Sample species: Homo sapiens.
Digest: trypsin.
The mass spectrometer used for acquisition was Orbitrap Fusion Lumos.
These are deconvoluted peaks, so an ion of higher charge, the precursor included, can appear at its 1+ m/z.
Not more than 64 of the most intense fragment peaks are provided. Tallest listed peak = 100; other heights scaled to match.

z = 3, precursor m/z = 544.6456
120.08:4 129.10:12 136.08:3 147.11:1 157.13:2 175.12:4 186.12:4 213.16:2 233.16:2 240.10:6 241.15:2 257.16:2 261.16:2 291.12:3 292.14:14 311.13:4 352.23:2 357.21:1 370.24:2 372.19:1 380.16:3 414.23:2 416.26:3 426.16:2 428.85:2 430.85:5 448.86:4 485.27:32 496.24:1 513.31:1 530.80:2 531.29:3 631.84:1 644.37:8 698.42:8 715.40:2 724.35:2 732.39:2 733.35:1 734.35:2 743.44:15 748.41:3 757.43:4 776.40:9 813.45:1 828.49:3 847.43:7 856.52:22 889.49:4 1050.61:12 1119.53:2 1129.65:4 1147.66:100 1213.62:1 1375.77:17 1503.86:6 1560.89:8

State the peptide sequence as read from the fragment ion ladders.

The precursor ion at m/z 544.6456 carries charge 3+, so its neutral mass is 1630.915 Da.

y series read C-terminus first; origin at water plus a proton (19.018):
y1 175.12: +156.10 = R
y3 416.26: +241.14 = a mass that would fit L/I + Q
y4 531.29: +115.03 = D
y5 644.37: +113.08 = L/I
y6 743.44: +99.07 = V
y7 856.52: +113.08 = L/I
y8 1050.61: +194.09 = H(+57.02)
y9 1147.66: +97.05 = P
y11 1375.77: +228.11 = a mass that would fit D + L/I, or E + V, or M + P
y12 1503.86: +128.09 = K
y13 1560.89: +57.03 = G
From the last y ion up to MH+: 71.03 = A

From a start of one proton (1.007), the b ions read from the N-terminal end:
b? 257.16: +256.15 = a mass that would fit K + Q
b? 370.24: +113.08 = L/I
b? 485.27: +115.03 = D
b? 776.40: +291.13 = a mass that would fit Q + Y
b? 889.49: +113.09 = L/I

Combined: AGKLDPH(cam)LVLD{241.14}R. These steps give only the mass of each gap. L stands for leucine or isoleucine, which have the same mass.

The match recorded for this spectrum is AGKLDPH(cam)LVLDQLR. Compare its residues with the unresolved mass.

- QL: calculated 241.143, observed 241.14
Whole peptide: calculated 1630.915 Da, measured 1630.915.

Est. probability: 0.90
Assignments: [(120.08, "b3-H2O^2+"), (175.12, "y1"), (186.12, "internal-GK"), (213.16, "internal-LV"), (257.16, "b3"), (292.14, "internal-PH(cam)"), (352.23, "b4-H2O"), (357.21, "internal-KLD"), (370.24, "b4"), (414.23, "internal-GKLD"), (416.26, "y3"), (485.27, "b5"), (531.29, "y4"), (631.84, "y10^2+"), (644.37, "y5"), (743.44, "y6"), (748.41, "a7"), (776.40, "b7"), (856.52, "y7"), (889.49, "b8"), (1050.61, "y8"), (1129.65, "y9-H2O"), (1147.66, "y9"), (1375.77, "y11"), (1503.86, "y12"), (1560.89, "y13")]